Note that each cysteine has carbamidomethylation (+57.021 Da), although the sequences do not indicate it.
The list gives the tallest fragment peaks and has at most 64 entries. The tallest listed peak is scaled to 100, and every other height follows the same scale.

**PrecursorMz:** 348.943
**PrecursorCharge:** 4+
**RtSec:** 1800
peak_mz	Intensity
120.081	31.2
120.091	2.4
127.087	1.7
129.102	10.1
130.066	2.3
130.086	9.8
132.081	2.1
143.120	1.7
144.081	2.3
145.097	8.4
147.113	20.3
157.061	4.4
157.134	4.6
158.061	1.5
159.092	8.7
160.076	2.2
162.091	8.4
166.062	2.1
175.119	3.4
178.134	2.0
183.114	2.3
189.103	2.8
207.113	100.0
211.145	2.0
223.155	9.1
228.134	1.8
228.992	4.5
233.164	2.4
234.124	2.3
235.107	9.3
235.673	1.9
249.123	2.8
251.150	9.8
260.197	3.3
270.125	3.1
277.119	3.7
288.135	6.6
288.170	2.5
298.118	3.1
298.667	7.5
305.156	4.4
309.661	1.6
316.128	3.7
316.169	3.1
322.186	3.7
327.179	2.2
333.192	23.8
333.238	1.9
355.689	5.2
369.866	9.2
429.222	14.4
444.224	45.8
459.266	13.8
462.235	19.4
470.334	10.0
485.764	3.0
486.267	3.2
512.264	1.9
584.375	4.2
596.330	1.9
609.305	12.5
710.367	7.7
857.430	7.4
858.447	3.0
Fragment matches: 175.119 (y1 +R); 459.266 (y4 +GLN); 596.330 (y5 +H); 298.667 (y5++); 327.179 (y6++ +G); 710.367 (y7 +G); 355.689 (y7++); 857.430 (y8 +F); 429.222 (y8++); 485.764 (y9++ +I); 369.866 (y10+++ +H); 333.192 (b6-H2O++); 145.097 (a2); 322.186 (int(ALH)); 120.081 (F immonium); 486.267 (y9++ M+1)
Best hit: TALHIFGGHGLNR
Match probability: 99%
Modified residues: none | Chemical formula: C62H97N21O16 | Bonds covered: 8 of 12 | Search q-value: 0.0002 | Measured neutral mass: 1391.743 Da | Order taken from the database: T1-L3, G10-N12

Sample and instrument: Sample conditions: organism: Metallosphaera javensis; material: whole cells; treatment: none (host monoculture). The enzyme used for digestion was trypsin. Instrument used: Orbitrap Exploris 480. Fragmentation used: HCD.